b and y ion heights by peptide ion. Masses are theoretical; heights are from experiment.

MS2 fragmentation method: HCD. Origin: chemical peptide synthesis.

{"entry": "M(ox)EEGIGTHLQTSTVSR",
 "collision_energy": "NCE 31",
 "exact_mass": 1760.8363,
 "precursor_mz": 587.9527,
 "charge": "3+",
 "peak_list": [[175.12, 140, "y1"], [262.15, 70, "y2"], [277.09, 300, "b2"], [361.22, 60, "y3"], [406.13, 210, "b3"], [436.18, 60, "b8 2+"], [462.27, 100, "y4"], [463.15, 50, "b4"], [514.78, 390, "y9 2+"], [549.30, 260, "y5"], [565.30, 140, "y10 2+"], [593.81, 799, "y11 2+"], [650.35, 679, "y6"], [678.87, 999, "y13 2+"], [743.39, 689, "y14 2+"], [778.41, 689, "y7"], [807.91, 210, "y15 2+"], [891.49, 480, "y8"], [1028.55, 140, "y9"], [1129.60, 20, "y10"], [1186.62, 80, "y11"]]}

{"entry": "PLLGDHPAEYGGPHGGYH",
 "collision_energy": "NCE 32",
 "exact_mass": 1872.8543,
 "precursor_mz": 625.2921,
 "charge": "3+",
 "peak_list": [[156.08, 979, "y1"], [211.14, 999, "b2"], [285.62, 50, "y5 2+"], [317.17, 70, "b6 2+"], [319.14, 90, "y2"], [324.23, 140, "b3"], [334.15, 140, "y6 2+"], [362.66, 80, "y7 2+"], [365.70, 30, "b7 2+"], [376.16, 110, "y3"], [381.25, 40, "b4"], [391.17, 60, "y8 2+"], [401.22, 120, "b8 2+"], [433.18, 420, "y4"], [465.74, 160, "b9 2+"], [472.70, 160, "y9 2+"], [496.28, 220, "b5"], [537.23, 50, "y10 2+"], [547.27, 40, "b10 2+"], [570.24, 150, "y5"], [572.74, 80, "y11 2+"], [575.78, 20, "b11 2+"], [604.29, 20, "b12 2+"], [621.27, 719, "y12 2+"], [633.34, 450, "b6"], [667.29, 160, "y6"], [689.80, 280, "y13 2+"], [721.35, 80, "b14 2+"], [724.32, 140, "y7"], [747.31, 70, "y14 2+"], [749.86, 40, "b15 2+"], [775.82, 380, "y15 2+"], [778.37, 130, "b16 2+"], [781.34, 380, "y8"], [801.43, 20, "b8"], [832.37, 949, "y16 2+"], [859.90, 130, "b17 2+"], [888.91, 360, "y17 2+"], [930.47, 90, "b9"], [944.40, 240, "y9"], [1073.44, 150, "y10"], [1144.48, 120, "y11"], [1150.55, 20, "b11"], [1207.57, 70, "b12"], [1241.53, 450, "y12"]]}

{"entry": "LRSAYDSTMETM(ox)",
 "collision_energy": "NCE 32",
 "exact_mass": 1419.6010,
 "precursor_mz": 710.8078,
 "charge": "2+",
 "peak_list": [[166.05, 989, "y1"], [267.10, 999, "y2"], [270.19, 50, "b2"], [353.68, 20, "b6 2+"], [357.22, 20, "b3"], [396.14, 40, "y3"], [428.26, 30, "b4"], [527.18, 40, "y4"], [591.32, 100, "b5"], [706.35, 529, "b6"], [793.38, 130, "b7"], [894.43, 420, "b8"], [1025.47, 460, "b9"], [1154.51, 769, "b10"], [1255.56, 160, "b11"]]}

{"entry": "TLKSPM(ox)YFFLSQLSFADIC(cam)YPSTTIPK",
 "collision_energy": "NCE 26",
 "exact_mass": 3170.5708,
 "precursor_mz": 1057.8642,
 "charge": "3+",
 "peak_list": [[147.11, 80, "y1"], [215.14, 70, "b2"], [244.17, 999, "y2"], [343.23, 80, "b3"], [357.25, 90, "y3"], [430.27, 140, "b4"], [453.75, 30, "y8 2+"], [458.30, 70, "y4"], [492.75, 40, "b8 2+"], [533.77, 30, "y9 2+"], [559.34, 80, "y5"], [566.28, 90, "b9 2+"], [590.31, 20, "y10 2+"], [622.82, 50, "b10 2+"], [646.38, 40, "y6"], [666.34, 70, "b11 2+"], [674.35, 90, "b6"], [730.37, 70, "b12 2+"], [743.43, 939, "y7"], [756.87, 40, "y13 2+"], [786.91, 90, "b13 2+"], [800.39, 20, "y14 2+"], [830.43, 80, "b14 2+"], [837.42, 110, "b7"], [856.93, 30, "y15 2+"], [903.96, 30, "b15 2+"], [906.49, 500, "y8"], [964.48, 20, "y17 2+"], [984.49, 180, "b8"], [996.99, 90, "b17 2+"], [1053.53, 60, "b18 2+"], [1066.52, 929, "y9"], [1131.55, 140, "b9"], [1133.55, 60, "b19 2+"], [1179.61, 260, "y10"], [1244.64, 150, "b10"], [1294.63, 559, "y11"], [1331.67, 50, "b11"], [1357.65, 20, "b23 2+"], [1365.67, 460, "y12"], [1459.73, 90, "b12"], [1464.71, 20, "b25 2+"], [1512.74, 150, "y13"], [1572.81, 70, "b13"], [1599.77, 240, "y14"], [1659.85, 30, "b14"], [1712.86, 50, "y15"]]}

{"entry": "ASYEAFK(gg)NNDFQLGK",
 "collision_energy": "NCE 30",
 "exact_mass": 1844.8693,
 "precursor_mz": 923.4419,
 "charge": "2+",
 "peak_list": [[147.11, 170, "y1"], [159.08, 50, "b2"], [204.13, 939, "y2"], [317.22, 729, "y3"], [322.14, 140, "b3"], [445.28, 270, "y4"], [451.18, 490, "b4"], [522.22, 340, "b5"], [570.26, 20, "b9 2+"], [589.30, 150, "y9 2+"], [592.35, 400, "y5"], [662.84, 160, "y10 2+"], [669.29, 120, "b6"], [698.35, 120, "y11 2+"], [707.37, 200, "y6"], [762.88, 90, "y12 2+"], [821.42, 350, "y7"], [844.41, 130, "y13 2+"], [850.39, 20, "b14 2+"], [887.92, 30, "y14 2+"], [911.43, 170, "b7"], [935.46, 999, "y8"], [1025.47, 60, "b8"], [1177.60, 629, "y9"], [1254.54, 40, "b10"], [1324.66, 519, "y10"], [1395.70, 340, "y11"], [1401.61, 20, "b11"], [1524.74, 70, "y12"], [1529.67, 50, "b12"], [1642.75, 20, "b13"]]}

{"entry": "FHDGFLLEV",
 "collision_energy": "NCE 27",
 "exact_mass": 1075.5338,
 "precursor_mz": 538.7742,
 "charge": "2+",
 "peak_list": [[118.09, 340, "y1"], [247.13, 180, "y2"], [285.13, 60, "b2"], [359.17, 40, "b6 2+"], [360.21, 50, "y3"], [400.16, 40, "b3"], [415.71, 60, "b7 2+"], [457.18, 30, "b4"], [480.23, 40, "b8 2+"], [604.25, 190, "b5"], [717.34, 969, "b6"], [830.42, 999, "b7"], [959.46, 579, "b8"]]}